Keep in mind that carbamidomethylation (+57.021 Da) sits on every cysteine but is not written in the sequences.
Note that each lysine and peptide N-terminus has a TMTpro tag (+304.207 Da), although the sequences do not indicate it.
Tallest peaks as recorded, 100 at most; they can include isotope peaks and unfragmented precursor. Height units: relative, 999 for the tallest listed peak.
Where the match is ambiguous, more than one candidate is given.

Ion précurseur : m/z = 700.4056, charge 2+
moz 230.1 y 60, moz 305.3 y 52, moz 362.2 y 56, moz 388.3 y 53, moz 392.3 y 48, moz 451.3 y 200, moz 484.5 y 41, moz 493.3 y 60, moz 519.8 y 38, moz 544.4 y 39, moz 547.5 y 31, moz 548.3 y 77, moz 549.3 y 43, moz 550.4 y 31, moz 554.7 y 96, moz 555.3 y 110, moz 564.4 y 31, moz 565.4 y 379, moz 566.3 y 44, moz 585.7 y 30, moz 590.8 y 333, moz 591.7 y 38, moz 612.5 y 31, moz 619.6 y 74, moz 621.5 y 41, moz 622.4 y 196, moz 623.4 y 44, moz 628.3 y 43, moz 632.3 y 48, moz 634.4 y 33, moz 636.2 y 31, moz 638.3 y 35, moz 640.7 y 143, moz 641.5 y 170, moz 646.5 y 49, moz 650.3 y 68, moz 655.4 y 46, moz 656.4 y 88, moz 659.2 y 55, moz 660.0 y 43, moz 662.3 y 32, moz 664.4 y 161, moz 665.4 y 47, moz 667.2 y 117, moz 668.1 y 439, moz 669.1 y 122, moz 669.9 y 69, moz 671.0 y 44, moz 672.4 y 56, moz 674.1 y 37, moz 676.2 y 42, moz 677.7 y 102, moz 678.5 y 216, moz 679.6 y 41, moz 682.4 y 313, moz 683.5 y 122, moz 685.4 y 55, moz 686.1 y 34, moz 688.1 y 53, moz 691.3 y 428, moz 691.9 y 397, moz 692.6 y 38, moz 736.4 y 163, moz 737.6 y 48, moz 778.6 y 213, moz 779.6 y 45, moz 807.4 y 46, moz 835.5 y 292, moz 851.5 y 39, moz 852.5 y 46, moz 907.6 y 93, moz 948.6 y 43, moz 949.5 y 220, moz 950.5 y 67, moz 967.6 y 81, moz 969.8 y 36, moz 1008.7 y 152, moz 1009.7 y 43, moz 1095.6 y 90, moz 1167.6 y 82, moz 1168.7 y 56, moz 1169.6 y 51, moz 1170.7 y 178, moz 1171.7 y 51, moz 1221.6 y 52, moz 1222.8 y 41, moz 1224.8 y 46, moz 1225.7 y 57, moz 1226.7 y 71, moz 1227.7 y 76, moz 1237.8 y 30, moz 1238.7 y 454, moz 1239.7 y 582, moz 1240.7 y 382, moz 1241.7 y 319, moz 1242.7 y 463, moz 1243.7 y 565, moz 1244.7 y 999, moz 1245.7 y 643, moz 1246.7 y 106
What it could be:
* STENVNK | high
Explained intensity: 23%
Backbone bonds with an ion: 6 of 6
Protein's organism: Homo sapiens
Observed mass: 1398.797 Da
Labelled peaks: b1 392.3; y1 451.3; b2 493.3; y2-H2O 547.5; y2 565.4; y2 iso1 566.3; b3 622.4; b3 iso1 623.4; y3-H2O 646.5; y3 664.4; y3 iso1 665.4; prec-H2O²⁺ 691.3; b4 736.4; y4 778.6; y4 iso1 779.6; b5 835.5; y5 907.6; b6 949.5; b6 iso1 950.5; y6 1008.7; y6 iso1 1009.7

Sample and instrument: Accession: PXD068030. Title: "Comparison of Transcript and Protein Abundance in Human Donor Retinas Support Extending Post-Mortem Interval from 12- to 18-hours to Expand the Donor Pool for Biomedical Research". Organism: Homo sapiens. Proteolysis: trypsin. Spectra were acquired by CID fragmentation; the instrument was Orbitrap Eclipse. Fragment masses are of low resolution, good to about 0.5 m/z.